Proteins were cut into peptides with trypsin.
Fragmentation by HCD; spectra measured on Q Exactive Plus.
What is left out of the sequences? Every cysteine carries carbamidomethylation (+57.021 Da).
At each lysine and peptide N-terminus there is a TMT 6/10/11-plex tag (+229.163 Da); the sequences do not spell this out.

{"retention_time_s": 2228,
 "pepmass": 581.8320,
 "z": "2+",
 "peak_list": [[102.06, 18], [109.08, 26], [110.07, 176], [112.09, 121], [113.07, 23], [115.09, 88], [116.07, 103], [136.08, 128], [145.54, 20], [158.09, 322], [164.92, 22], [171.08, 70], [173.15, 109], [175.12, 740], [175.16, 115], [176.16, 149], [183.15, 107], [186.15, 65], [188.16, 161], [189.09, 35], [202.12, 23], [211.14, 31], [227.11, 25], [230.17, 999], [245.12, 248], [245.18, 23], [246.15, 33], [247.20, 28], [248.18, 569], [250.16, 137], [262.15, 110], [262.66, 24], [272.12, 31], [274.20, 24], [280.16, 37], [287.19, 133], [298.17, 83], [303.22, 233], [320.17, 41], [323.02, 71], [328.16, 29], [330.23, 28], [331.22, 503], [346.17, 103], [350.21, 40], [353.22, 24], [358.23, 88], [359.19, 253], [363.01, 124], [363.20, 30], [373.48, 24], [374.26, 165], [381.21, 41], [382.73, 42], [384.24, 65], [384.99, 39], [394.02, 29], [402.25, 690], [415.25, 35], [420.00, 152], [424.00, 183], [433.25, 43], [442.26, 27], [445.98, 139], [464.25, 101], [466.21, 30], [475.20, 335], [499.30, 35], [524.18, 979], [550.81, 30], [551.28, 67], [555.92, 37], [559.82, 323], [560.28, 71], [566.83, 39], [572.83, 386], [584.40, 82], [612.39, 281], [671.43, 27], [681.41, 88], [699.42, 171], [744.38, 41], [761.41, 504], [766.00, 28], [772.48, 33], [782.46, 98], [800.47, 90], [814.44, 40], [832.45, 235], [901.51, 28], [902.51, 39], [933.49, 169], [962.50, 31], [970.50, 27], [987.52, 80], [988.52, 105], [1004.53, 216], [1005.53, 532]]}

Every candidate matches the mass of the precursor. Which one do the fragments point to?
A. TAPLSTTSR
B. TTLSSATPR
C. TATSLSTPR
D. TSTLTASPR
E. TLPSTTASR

A, i.e. TAPLSTTSR. Tally of matched b and y ions: 15 for A, 3 for B, 6 for C, 3 for D and 5 for E.

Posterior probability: 0.99
Peak annotations: intact tag 230.17 | y1 175.12 | b2 402.25 | y7 761.41 | b1 331.22 | precursor-H2O++ 572.83 | y1-NH3 158.09 | b4 612.39 | y2-NH3 245.12 | y8 832.45 | a1 303.22 | b5 699.42 | a2 374.26 | immonium R-NH3 112.09 | y2 262.15 | y3-NH3 346.17 | y4 464.25 | b6-H2O 782.46 | b6 800.47 | b5-H2O 681.41 | internal PLS 298.17 | a4 584.40 | y5 551.28 | b2-H2O 384.24 | y7++ 381.21 | y7-NH3 744.38 | y8-H2O 814.44 | internal PLS-H2O 280.16 | b3 499.30 | a6 772.48 | y3 363.20 | b7 901.51 | a5 671.43